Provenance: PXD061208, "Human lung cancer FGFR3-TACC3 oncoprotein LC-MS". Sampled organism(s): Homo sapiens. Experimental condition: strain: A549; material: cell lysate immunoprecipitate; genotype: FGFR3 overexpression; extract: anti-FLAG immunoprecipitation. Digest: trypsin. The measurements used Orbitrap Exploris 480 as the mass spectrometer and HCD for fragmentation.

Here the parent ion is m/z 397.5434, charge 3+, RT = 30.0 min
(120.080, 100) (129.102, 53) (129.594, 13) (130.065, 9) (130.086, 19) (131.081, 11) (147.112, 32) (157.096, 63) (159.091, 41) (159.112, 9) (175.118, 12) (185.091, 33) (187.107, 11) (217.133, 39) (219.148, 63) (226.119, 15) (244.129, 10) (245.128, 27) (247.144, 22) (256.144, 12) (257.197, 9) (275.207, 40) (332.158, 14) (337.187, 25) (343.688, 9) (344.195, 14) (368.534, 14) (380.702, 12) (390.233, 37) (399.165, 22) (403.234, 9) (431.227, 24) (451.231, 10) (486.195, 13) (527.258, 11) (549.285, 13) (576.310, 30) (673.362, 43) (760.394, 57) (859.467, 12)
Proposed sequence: SPFVSPWDKK
How sure: confident
Theoretical neutral mass: 1189.6132 Da; Precursor error: -4.0 ppm; Explained intensity: 90%; Protein: Putative ATP-dependent RNA helicase DHX57 (DHX57, Q6P158); Protein's organism: Homo sapiens; Precursor neutral mass: 1189.608 Da; Order not fixed by the main ion series: none
Fragment annotation: imm F 120.080, y1-H2O 129.102, y2-NH3 2+ 129.594, y1-NH3 130.086, y1 147.112, a2 157.096, imm W 159.091, b2 185.091, y3-NH3 2+ 187.107, internal PF-CO 217.133, internal FV-CO 219.148, internal DK 244.129, internal PF 245.128, internal FV 247.144, y2-H2O 257.197, y2 275.207, b3 332.158, y5 2+ 337.187, internal PFV 344.195, y9 3+ 368.534, y6 2+ 380.702, y3 390.233, internal PWD 399.165, a4 403.234, b4 431.227, internal SPWD 486.195, internal PWDK 527.258, y4 576.310, y5 673.362, y6 760.394, y7 859.467